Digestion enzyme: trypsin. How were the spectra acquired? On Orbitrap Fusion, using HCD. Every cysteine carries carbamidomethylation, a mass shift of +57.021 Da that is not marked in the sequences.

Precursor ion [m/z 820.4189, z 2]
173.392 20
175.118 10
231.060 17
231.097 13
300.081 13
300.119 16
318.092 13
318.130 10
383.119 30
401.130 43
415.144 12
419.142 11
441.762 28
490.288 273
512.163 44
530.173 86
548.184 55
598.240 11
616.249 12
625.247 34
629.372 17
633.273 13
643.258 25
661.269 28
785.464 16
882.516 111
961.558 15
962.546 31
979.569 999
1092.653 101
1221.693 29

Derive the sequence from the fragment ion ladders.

Precursor m/z 820.4189 at 2+ works out to 1638.823 Da neutral mass.

y series read C-terminus first; origin at water plus a proton (19.018):
y1 175.118: +156.100 = R
y? 629.372: +454.254 = a gap that this step does not resolve
y? 785.464: +156.092 = possibly R, or G + V (order not shown)
y? 882.516: +97.052 = P
y? 979.569: +97.053 = P
y? 1092.653: +113.084 = L/I
y? 1221.693: +129.040 = E
From the last y ion to the whole peptide (MH+): 418.14 = a gap that this step does not resolve

From the N-terminus, the b series, with one proton (1.007) as its origin:
b2 231.060: +230.053 = maybe D + D
b3 318.092: +87.032 = S
b4 419.142: +101.050 = T
b5 548.184: +129.042 = E
b6 661.269: +113.085 = L/I

Putting the steps together: <230.053>STELPP<156.092><454.254>R. This is not a full sequence. Read L as L or I.

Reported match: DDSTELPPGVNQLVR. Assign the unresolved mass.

230.053: DD, 230.054 by calculation
156.092: GV, 156.090 by calculation
454.254: NQLV, 454.254 by calculation
The whole peptide comes to 1638.821 Da, against 1638.823 measured.

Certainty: secure
Peak assignments: y1 = 175.118, y5 = 629.372, y7 = 785.464, y8 = 882.516, y8++ = 441.762, y9 = 979.569, y9++ = 490.288, y10 = 1092.653, y11 = 1221.693, b2 = 231.060, b3 = 318.092, b4 = 419.142, b5 = 548.184, b6 = 661.269, y9-NH3 = 962.546, b3-H2O = 300.081, b4-H2O = 401.130, b5-H2O = 530.173, b6-H2O = 643.258, a6 = 633.273, int. TE = 231.097, int. STE-H2O = 300.119, int. STE = 318.130